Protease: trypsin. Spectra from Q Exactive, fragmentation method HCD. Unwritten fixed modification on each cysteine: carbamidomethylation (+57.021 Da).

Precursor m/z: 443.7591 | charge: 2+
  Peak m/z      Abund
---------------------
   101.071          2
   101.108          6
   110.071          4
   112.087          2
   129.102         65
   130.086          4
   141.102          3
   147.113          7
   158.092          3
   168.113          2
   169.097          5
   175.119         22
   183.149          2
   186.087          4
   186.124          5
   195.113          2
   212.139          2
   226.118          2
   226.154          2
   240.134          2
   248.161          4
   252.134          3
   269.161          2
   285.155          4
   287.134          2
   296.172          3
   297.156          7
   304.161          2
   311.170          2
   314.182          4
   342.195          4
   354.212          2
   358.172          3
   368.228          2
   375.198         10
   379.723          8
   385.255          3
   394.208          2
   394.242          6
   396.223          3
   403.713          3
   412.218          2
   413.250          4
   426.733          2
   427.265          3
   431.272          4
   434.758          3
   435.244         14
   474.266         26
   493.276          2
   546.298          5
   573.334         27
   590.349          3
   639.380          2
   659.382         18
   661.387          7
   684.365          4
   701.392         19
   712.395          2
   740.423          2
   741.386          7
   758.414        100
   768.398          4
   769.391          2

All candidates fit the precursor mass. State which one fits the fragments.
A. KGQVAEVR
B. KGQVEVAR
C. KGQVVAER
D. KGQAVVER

Best fit: C

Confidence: 99%
Peak annotations:
y1	175.12
y2	304.16
y3	375.20
y4	474.27
y5	573.33
y6	701.39
y7	758.41
b2	186.12
b3	314.18
b4	413.25
b7	712.40
y1-NH3	158.09
y2-NH3	287.13
y3-NH3	358.17
y6-NH3	684.37
y6-H2O++	342.20
y7-NH3	741.39
b2-H2O	168.11
b2-NH3	169.10
b3-H2O	296.17
b3-NH3	297.16
b4-NH3	396.22
a1	101.11
a4	385.26
p-H2O++	434.76
p-NH3++	435.24
internal GQ	186.09
internal GQV	285.16
imm Q	101.07
imm R-NH3	112.09